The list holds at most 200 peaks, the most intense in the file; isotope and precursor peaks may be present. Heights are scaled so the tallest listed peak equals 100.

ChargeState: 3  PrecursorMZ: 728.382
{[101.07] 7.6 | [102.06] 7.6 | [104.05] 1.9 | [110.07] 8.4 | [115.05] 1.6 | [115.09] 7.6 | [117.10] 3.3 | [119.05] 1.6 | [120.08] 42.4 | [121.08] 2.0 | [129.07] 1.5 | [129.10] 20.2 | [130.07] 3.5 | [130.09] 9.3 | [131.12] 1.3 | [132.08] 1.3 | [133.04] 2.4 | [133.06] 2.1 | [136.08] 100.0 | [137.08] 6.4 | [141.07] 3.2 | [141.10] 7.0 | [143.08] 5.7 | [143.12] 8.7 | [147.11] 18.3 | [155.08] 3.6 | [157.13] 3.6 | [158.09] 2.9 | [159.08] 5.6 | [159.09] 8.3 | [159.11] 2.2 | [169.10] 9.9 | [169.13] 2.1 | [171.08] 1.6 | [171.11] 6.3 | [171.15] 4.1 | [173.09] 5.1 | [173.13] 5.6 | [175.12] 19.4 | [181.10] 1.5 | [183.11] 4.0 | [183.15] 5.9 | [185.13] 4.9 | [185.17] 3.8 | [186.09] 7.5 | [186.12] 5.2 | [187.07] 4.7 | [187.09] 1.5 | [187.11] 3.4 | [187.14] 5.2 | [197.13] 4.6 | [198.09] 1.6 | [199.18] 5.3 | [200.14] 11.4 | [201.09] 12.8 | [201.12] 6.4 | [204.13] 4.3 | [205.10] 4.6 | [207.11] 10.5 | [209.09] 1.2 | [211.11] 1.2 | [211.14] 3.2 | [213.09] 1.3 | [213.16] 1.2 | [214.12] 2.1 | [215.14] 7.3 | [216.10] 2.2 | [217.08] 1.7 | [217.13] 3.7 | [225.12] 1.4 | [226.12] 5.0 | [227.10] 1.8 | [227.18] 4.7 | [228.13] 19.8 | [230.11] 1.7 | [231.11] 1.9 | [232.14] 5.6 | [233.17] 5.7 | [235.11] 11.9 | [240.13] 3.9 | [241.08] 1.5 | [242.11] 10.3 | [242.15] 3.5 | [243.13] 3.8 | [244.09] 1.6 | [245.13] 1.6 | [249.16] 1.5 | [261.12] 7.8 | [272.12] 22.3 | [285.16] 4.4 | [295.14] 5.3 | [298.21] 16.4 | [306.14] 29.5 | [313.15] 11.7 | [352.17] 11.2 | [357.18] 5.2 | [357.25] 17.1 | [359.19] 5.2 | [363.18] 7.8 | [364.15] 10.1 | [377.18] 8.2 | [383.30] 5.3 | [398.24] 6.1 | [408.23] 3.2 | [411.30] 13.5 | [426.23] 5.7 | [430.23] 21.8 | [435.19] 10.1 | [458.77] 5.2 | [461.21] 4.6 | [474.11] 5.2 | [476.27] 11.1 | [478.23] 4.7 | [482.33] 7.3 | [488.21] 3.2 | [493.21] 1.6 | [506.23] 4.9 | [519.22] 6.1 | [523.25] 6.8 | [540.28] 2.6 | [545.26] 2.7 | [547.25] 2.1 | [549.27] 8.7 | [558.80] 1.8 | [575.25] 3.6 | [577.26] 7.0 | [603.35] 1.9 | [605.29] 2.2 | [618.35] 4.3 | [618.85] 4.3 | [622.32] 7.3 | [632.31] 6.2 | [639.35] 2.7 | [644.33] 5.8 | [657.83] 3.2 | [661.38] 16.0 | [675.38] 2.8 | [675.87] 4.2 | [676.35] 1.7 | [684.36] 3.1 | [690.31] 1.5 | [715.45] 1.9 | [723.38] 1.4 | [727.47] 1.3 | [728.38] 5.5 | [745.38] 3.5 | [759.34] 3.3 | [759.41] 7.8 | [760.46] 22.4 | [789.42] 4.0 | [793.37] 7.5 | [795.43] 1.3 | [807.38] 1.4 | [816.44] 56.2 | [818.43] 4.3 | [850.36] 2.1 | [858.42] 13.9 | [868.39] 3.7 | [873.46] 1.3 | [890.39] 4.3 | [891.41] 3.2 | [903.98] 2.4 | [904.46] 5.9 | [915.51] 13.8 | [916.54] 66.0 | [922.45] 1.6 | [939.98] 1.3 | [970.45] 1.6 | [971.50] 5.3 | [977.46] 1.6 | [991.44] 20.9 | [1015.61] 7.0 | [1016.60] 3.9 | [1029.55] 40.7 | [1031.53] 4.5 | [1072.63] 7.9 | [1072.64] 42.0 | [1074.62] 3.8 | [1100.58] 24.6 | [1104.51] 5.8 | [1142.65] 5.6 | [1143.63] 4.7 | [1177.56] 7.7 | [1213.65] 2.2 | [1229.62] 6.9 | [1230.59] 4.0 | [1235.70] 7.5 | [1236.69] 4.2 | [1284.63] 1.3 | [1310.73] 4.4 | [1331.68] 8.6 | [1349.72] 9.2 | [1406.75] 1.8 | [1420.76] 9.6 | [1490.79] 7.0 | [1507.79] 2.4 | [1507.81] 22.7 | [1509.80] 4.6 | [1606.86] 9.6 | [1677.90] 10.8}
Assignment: AAYAEAVSANYGVGVVK(+57.02)LMGR, highly likely
Modifications: carbamidomethylation on K17
Theoretical neutral mass: 2182.1205 Da
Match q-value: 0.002
Source protein: ATP-dependent 6-phosphofructokinase (pfk, O15648)
Position in protein: 254-274
Neutral mass: 2182.124 Da
Peak assignments: 102.06 immonium E, 104.05 immonium M, 115.09 a2, 136.08 immonium Y, 137.08 immonium Y M+1, 143.08 b2, 158.09 y1-NH3, 175.12 y1, 214.12 int(GVG), 232.14 y2, 272.12 int(AEA), 306.14 b3, 363.18 y3, 364.15 int(YAE), 377.18 b4, 435.19 int(AYAE), 458.77 y8^2, 476.27 y4, 488.21 b5-H2O, 506.23 b5, 577.26 b6, 618.35 y11^2, 618.85 y11^2 M+1, 661.38 y5, 675.38 y12^2, 728.38 parent^3, 760.46 y6, 795.43 y15-NH3^2, 903.98 y17^2, 916.54 y8, 1015.61 y9, 1072.63 y10, 1235.70 y11, 1349.72 y12, 1420.76 y13, 1490.79 y14-NH3, 1507.81 y14, 1606.86 y15, 1677.90 y16

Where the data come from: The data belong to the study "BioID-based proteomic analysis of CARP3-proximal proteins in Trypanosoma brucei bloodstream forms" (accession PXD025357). Sampled organism(s): Trypanosoma brucei. Experimental condition: material: cells; time: bloodstream form. The peptides result from digestion with trypsin. Note that the instrument was Q Exactive. Charge deconvolution was applied to those fragments whose charge was readable.